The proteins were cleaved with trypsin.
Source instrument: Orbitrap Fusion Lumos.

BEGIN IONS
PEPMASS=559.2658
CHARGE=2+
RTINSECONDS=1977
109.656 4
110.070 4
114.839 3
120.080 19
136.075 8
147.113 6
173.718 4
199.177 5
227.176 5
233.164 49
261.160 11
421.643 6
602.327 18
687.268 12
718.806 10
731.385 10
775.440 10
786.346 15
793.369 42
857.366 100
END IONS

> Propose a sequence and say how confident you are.
FIAVM[Oxidation]YDDK
Probability correct: 0.98
Competing matches: none found

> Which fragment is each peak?
  857.366 y7
  233.164 a2
  793.369 y7-CH4SO
  120.080 imm(F)
  786.346 y6
  687.268 y5
  261.160 b2
  136.075 imm(Y)
  147.113 y1

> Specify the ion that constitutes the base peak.
The ion observed at m/z 857.366 is y7. It represents the last 7 residues (AVMYDDK), charge 1+.